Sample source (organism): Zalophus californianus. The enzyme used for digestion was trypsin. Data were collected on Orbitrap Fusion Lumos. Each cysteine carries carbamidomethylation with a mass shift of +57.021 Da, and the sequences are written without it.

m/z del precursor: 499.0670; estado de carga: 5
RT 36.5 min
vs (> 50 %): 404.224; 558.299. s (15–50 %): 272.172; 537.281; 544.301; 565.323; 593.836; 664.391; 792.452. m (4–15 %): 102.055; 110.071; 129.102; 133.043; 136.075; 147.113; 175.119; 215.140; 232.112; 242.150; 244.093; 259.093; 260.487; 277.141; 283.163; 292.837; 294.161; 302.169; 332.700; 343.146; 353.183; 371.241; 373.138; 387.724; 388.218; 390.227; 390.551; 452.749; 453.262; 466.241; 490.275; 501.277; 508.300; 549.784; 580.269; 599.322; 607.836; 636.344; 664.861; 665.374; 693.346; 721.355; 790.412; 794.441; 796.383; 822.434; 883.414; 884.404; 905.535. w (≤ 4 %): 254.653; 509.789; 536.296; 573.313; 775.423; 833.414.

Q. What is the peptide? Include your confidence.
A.
- HRPRPYPPNVNEEIQVGHVPR (0.99)

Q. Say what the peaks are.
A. y1 175.12, y2 272.17, y3 371.24, y4 508.30, y4++ 254.65, y5 565.32, y5++ 283.16, y6 664.39, y6++ 332.70, y7 792.45, y8 905.54, b6++ 404.22, b7++ 452.75, b7+++ 302.17, b8++ 501.28, b9++ 558.30, b10++ 607.84, b11++ 664.86, y7-NH3 775.42, y7-NH3++ 388.22, y10-H2O++ 573.31, b2-NH3 277.14, b6-NH3 790.41, b9-NH3++ 549.78, b10-NH3++ 599.32, int. IQ 242.15, int. NE 244.09, int. EE 259.09, int. NEE 373.14, immonium E 102.06, immonium H 110.07, immonium Y 136.08

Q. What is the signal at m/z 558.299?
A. Ion b9++ is the peak at m/z 558.299: the first 9 residues (HRPRPYPPN), charge 2+.

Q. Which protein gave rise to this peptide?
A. Fibronectin (FN1, A0A6J2CJR6), residues 2163 to 2183.

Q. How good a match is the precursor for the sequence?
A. With a calculated m/z of 499.0671, the error comes to -0.3 ppm.